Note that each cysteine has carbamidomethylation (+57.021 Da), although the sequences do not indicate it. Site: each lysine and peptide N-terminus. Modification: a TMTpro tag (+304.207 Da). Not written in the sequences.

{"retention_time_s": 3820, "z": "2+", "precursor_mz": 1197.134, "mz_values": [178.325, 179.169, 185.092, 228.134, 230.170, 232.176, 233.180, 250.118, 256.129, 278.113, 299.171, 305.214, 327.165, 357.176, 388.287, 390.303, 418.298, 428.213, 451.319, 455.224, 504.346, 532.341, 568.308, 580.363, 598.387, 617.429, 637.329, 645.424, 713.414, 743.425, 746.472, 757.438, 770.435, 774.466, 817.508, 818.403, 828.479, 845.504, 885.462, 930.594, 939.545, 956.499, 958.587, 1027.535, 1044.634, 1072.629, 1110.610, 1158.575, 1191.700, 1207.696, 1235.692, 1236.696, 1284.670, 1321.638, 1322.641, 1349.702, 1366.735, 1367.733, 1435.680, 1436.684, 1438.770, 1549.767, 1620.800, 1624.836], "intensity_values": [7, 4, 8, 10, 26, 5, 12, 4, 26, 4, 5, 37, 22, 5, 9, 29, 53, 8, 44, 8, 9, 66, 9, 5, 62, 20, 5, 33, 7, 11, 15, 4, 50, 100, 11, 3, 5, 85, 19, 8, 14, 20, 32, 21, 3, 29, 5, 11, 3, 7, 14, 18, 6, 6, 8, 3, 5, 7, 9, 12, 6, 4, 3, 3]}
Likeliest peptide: LNLEAINYMAADGDFK
Posterior probability: 0.99
Mods: only the fixed ones | Explained intensity: 81% | Species: Homo sapiens | Precursor neutral mass: 2392.253 Da | Stretches of unproven order: none
Matched peaks:
- 228.134: int NL
- 250.118: int NY-CO
- 278.113: int NY
- 299.171: int AIN
- 305.214: whole tag
- 357.176: int NLE
- 390.303: a1
- 418.298: b1
- 428.213: int NLEA
- 451.319: y1
- 504.346: a2
- 532.341: b2
- 598.387: y2
- 617.429: a3
- 645.424: b3
- 713.414: y3
- 746.472: a4
- 757.438: b4-NH3
- 770.435: y4
- 774.466: b4
- 817.508: a5
- 828.479: b5-NH3
- 845.504: b5
- 885.462: y5
- 930.594: a6
- 956.499: y6
- 958.587: b6
- 1027.535: y7
- 1044.634: a7
- 1072.629: b7
- 1158.575: y8
- 1207.696: a8
- 1235.692: b8
- 1236.696: b8 iso1
- 1321.638: y9
- 1322.641: y9 iso1
- 1349.702: b9-NH3
- 1366.735: b9
- 1367.733: b9 iso1
- 1435.680: y10
- 1436.684: y10 iso1

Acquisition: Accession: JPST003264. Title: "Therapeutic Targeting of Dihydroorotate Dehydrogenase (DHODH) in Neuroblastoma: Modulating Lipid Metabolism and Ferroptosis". The sample was taken from Homo sapiens. Cells lysed in SDC/SLS phase-transfer buffer, reduced, alkylated, Lys-C/trypsin digested, TMTpro 18-plex labelled, pooled, high-pH reversed-phase fractionated into 8 fractions; nano-LC C18 50 min gradient, Orbitrap Fusion Lumos DDA HCD MS2. Experimental condition: strain: SK-N-BE(2)C; material: cells; medium: DMEM with 10% fetal bovine serum; mixed conditions: Regorafenib vs DMSO vehicle, DHODH shRNA knockdown vs LacZ control; fraction: fraction 7. The peptides come from proteins digested with trypsin. The measurements used Orbitrap Fusion Lumos as the mass spectrometer and HCD for fragmentation.